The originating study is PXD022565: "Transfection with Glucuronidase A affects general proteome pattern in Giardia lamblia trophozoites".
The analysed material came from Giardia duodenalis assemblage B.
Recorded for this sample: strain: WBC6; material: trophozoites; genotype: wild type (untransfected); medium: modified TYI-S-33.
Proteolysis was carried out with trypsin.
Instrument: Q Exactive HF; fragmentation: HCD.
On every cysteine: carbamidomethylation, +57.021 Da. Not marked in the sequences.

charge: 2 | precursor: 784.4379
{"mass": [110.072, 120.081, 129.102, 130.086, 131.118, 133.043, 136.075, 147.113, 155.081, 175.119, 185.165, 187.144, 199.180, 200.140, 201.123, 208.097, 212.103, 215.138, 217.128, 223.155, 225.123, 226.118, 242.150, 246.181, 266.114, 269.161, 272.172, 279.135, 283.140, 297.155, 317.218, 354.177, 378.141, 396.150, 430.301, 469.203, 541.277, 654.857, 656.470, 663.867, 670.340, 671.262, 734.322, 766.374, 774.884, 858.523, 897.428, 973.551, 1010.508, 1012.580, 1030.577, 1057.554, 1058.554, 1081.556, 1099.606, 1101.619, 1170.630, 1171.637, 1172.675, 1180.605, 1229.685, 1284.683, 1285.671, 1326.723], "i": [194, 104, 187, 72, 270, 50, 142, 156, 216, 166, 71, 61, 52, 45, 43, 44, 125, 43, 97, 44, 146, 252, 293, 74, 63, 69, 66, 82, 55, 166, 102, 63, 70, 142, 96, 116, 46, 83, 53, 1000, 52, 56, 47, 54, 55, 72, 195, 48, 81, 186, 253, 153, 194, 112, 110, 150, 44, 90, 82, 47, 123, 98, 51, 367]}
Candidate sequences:
* LQPGAAGDSDLIIAVK (prob. 99%)
Mods: none
Molecular formula: C69H118N18O23
Explained intensity: 51%
Bonds covered: 10 of 15
Residues whose order the peaks leave open: L1-Q2, P3-A5, S9-D10
Assigned peaks: y14++ (663.867), y14 (1326.723), b2 (242.150), y10 (1030.577), int QP (226.118), int PG (155.081), y1-H2O (129.102), int PGAA (297.155), y1 (147.113), y11 (1101.619), b2-NH3 (225.123), int PGAAGD (469.203), y3 (317.218), y4 (430.301), y14-H2O++ (654.857), y2 (246.181), y1-NH3 (130.086), y8 (858.523), int QPGA (354.177), int QPG (283.140), y6 (656.470), y9 (973.551)